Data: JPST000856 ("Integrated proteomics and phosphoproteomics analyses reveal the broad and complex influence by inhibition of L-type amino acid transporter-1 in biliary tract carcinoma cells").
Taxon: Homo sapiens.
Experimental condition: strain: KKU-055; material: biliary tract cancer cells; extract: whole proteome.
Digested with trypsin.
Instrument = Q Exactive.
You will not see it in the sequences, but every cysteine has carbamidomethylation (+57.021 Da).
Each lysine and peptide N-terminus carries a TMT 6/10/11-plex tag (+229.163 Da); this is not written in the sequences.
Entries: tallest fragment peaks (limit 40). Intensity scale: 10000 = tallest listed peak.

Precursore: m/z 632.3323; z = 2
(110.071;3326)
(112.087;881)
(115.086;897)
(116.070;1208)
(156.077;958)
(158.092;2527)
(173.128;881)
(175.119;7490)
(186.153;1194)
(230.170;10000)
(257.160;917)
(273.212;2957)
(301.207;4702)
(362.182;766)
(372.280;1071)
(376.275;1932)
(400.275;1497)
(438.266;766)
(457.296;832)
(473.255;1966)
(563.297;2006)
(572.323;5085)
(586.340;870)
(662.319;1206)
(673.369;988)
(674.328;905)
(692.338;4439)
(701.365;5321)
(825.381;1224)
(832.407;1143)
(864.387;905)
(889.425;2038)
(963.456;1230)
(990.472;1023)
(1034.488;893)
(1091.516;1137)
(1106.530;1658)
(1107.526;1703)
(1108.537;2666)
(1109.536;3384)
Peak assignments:
* 175.119 = y1+
* 563.297 = y5+
* 692.338 = y6+
* 864.387 = y8+
* 963.456 = y9+
* 301.207 = b1+
* 400.275 = b2+
* 457.296 = b3+
* 572.323 = b4+
* 701.365 = b5+
* 832.407 = b6+
* 889.425 = b7+
* 990.472 = b8+
* 158.092 = y1-NH3+
* 257.160 = y2-NH3+
* 674.328 = y6-H2O+
* 273.212 = a1+
* 372.280 = a2+
* 673.369 = a5+
* 112.087 = immonium R-NH3
* 230.170 = whole tag
Candidate: AVGDEMGTVR
ID confidence: 99%
PTMs: only the fixed ones; Elemental formula: C49[13C]4H91N14[15N]O18S; Calculated monoisotopic mass: 1262.6492 Da; Error: +0.7 ppm; Explained intensity: 67%; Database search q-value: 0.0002; Observed mass: 1262.650 Da